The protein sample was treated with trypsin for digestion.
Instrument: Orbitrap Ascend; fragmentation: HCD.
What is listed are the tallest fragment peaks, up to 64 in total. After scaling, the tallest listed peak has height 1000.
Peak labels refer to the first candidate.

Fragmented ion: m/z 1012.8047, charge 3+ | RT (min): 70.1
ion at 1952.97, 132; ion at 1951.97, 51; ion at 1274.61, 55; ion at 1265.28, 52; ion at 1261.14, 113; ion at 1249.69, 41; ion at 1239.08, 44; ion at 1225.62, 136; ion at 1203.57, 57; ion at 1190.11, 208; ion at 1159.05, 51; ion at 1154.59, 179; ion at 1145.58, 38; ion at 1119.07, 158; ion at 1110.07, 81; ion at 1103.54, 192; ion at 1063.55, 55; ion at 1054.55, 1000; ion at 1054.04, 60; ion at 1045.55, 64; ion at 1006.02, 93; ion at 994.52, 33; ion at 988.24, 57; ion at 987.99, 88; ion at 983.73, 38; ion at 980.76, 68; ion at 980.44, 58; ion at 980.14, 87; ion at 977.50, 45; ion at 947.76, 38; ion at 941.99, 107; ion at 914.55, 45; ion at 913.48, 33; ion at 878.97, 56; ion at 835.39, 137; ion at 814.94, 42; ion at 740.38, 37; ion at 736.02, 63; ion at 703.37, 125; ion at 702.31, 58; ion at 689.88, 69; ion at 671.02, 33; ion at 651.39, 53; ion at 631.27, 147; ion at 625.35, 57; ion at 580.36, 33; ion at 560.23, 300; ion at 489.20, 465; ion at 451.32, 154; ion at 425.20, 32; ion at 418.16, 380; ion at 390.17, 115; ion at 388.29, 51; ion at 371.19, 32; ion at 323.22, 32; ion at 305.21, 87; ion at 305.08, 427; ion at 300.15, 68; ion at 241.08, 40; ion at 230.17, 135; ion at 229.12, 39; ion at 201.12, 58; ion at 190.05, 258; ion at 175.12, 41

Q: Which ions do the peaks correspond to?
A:
- 451.32: y1
- 580.36: y2
- 651.39: y3
- 994.52: y6
- 1249.69: y8
- 625.35: y8++
- 689.88: y9++
- 814.94: y11++
- 878.97: y12++
- 1103.54: y17++
- 1203.57: y19++
- 1239.08: y20++
- 1274.61: y21++
- 190.05: b1
- 305.08: b2
- 418.16: b3
- 489.20: b4
- 560.23: b5
- 631.27: b6
- 702.31: b7
- 977.50: y6-NH3
- 913.48: y13-H3PO4++
- 941.99: y14-H3PO4++
- 1006.02: y16-H3PO4++
- 1054.55: y17-H3PO4++
- 1119.07: y18-H3PO4++
- 1159.05: y18-H2O++
- 1154.59: y19-H3PO4++
- 1190.11: y20-H3PO4++
- 1225.62: y21-H3PO4++
- 1261.14: y22-H3PO4++
- 241.08: b2-CH4SO
- 425.20: b4-CH4SO
- 390.17: a3
- 980.14: parent-H3PO4+++
- 201.12: int(DL-CO)
- 229.12: int(DL)
- 300.15: int(DLA)
- 371.19: int(DLAA)
- 305.21: whole tag

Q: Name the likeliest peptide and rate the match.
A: (ac)-M(ox)DLAAAAEPGAGS(ph)QHLEVRDEVAEK(tmtpro)
Match confidence: confident

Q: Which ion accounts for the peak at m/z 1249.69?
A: At m/z 1249.69: y8, corresponding to the last 8 residues (VRDEVAEK), charge 1+.

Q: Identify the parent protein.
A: DNA replication licensing factor MCM6 (MCM6, Q14566, Homo sapiens), residues 1 to 25 (other genes whose proteins hold it: 1).

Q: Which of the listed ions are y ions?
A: y1, y2, y3, y6, y8, y9, y11, y12, y17, y19, y20 and y21.